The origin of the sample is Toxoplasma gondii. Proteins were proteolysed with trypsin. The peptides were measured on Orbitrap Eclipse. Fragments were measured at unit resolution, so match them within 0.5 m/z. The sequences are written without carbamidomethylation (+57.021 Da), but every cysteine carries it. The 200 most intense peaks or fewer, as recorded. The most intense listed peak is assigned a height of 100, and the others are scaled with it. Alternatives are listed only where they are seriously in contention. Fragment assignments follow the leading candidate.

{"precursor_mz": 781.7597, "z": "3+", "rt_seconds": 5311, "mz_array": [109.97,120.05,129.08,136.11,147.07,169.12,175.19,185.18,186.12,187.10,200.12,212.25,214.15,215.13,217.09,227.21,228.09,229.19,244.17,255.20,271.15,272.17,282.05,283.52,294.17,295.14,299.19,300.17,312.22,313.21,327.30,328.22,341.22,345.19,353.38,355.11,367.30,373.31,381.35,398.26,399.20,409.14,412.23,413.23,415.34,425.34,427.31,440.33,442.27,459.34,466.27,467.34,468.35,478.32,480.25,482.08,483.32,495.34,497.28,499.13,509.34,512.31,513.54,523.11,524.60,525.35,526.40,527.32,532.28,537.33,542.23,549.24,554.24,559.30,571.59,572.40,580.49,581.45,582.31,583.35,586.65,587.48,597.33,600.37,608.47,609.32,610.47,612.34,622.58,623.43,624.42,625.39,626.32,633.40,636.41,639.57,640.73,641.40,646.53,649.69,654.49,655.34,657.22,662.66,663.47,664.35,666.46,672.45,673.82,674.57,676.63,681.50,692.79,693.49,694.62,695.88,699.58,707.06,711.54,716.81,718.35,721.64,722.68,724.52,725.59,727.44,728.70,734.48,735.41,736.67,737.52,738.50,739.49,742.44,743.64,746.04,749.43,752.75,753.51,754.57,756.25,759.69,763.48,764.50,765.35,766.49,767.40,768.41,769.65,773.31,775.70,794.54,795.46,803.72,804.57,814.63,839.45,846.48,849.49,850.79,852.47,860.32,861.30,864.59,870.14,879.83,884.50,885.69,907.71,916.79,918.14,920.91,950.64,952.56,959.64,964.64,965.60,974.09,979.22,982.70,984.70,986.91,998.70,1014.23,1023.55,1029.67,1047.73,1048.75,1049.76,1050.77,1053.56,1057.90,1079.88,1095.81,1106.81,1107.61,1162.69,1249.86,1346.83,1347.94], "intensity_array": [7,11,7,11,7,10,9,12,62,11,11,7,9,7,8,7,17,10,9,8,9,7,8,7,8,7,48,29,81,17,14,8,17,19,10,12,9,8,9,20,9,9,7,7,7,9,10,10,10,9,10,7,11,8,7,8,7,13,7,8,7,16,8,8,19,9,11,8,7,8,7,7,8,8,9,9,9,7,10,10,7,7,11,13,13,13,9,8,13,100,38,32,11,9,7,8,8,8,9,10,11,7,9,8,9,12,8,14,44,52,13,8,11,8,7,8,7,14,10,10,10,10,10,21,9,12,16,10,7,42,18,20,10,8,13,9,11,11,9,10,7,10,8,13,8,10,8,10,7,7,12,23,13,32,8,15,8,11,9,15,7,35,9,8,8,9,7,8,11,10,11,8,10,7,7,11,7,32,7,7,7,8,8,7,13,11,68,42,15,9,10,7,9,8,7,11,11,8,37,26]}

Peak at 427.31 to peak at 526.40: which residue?
The gap amounts to 99.09; the matching residue is valine (V) at residue mass 99.07.

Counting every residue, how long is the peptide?
The peptide is 22 residues long.

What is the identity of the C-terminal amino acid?
R, that is, arginine.

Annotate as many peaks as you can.
ion	m/z
b2-NH3	169.12
y1	175.19
b2	186.12
y2-H2O	294.17
b3	299.19
y2	312.22
b4	398.26
y3	427.31
b5-NH3	495.34
y4-NH3	509.34
b5	512.31
y4	526.40
y5	623.43
y5 iso1	624.42
y12²⁺	673.82
y13²⁺	724.52
b7	738.50
b7 iso1	739.49
y15²⁺	803.72
b8	839.45
y7	849.49
y16²⁺	860.32
y17²⁺	916.79
y8	950.64
y9-H2O	1029.67
y9	1047.73
y9 iso1	1048.75
y20²⁺	1079.88
y10	1162.69
y12	1346.83
y12 iso1	1347.94

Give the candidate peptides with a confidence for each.
ANIVNILTGTPSDPTLLPVDHR
Assignment confidence: 99%
Next best: none in contention

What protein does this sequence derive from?
Zinc finger, C3HC4 type (RING finger) domain-containing protein (TGME49_281520, S8F9S2), residues 342 to 363.